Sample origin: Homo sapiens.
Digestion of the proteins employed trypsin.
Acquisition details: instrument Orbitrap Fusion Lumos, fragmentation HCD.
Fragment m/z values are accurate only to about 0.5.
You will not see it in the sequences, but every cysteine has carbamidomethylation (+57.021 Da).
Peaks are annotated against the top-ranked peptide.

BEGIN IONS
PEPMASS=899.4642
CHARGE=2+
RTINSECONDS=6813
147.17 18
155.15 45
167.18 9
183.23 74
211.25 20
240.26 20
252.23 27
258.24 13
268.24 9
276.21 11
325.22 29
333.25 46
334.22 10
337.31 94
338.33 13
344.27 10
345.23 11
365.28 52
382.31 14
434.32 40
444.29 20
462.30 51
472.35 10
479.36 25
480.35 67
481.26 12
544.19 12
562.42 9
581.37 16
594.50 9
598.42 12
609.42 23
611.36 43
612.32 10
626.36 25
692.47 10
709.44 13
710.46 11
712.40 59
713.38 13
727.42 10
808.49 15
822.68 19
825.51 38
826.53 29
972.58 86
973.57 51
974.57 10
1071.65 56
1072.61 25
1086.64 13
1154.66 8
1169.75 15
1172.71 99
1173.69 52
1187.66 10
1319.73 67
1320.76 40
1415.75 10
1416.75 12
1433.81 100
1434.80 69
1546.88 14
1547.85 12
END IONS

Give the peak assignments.
147.17 = y(1) | 155.15 = b(2) | 252.23 = b(3) | 258.24 = y(2)-H2O | 276.21 = y(2) | 333.25 = y(3) | 337.31 = a(4) | 365.28 = b(4) | 462.30 = b(5)-NH3 or y(4)-H2O | 479.36 = b(5) | 480.35 = y(4) | 481.26 = y(4) 13C | 598.42 = a(6) | 609.42 = b(6)-NH3 | 611.36 = y(5) | 612.32 = y(5) 13C | 626.36 = b(6) | 709.44 = b(7)-H2O | 712.40 = y(6) | 713.38 = y(6) 13C | 727.42 = b(7) | 808.49 = b(8)-H2O or y(7)-NH3 | 822.68 = y(14) 2+ | 825.51 = y(7) | 972.58 = y(8) | 1071.65 = y(9) | 1072.61 = y(9) 13C | 1086.64 = b(10) | 1154.66 = y(10)-H2O | 1169.75 = b(11)-H2O | 1172.71 = y(10) | 1173.69 = y(10) 13C | 1187.66 = b(11) | 1319.73 = y(11) | 1320.76 = y(11) 13C | 1415.75 = y(12)-H2O | 1416.75 = y(12)-NH3 | 1433.81 = y(12) | 1434.80 = y(12) 13C | 1546.88 = y(13) | 1547.85 = y(13) 13C

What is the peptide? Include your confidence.
PGPINFTVFLTMFGEK
Est. probability: 0.99
Alternative assignments: none found

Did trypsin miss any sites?
Missed cleavages: none.

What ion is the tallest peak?
m/z 1433.81 is assigned as y(12), that is, the last 12 residues (NFTVFLTMFGEK), charge 1+.